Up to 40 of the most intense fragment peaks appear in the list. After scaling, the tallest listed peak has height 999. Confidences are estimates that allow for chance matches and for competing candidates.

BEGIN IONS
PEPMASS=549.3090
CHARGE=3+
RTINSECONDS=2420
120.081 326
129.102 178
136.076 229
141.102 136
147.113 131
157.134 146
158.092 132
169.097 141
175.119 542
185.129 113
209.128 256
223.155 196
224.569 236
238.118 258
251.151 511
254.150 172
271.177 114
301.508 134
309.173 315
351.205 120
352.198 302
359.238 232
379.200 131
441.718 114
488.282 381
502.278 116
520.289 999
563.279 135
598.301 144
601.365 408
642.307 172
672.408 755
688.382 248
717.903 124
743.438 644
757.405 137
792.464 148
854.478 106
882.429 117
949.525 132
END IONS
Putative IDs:
* HLTPAPASQAAIEALR | very strong
Calculated mass: 1644.8948 Da; Precursor error: +6.3 ppm; Share of listed intensity explained: 69%; Bond coverage: 11 of 15; Source protein: Histidine ammonia-lyase (hutH, A0ABY6IHZ8); Location: 457-472
Fragment annotation:
y_1	175.119
y_3	359.238
y_4	488.282
y_5	601.365
y_6	672.408
y_7	743.438
b_2	251.151
b_3	352.198
b_5	520.289
b_6^2	309.173
b_7	688.382
y_1-17	158.092
y_2-17	271.177
y_8-17	854.478
b_5-18	502.278
b_8-18	757.405
b_8-18^2	379.200
a_2	223.155
int PA-28	141.102
int AI-28	157.134
int PA	169.097
int AI	185.129

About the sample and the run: Source species: Streptomyces peucetius subsp. caesius. Digestion enzyme: trypsin. Instrument: Q Exactive HF; fragmentation: HCD.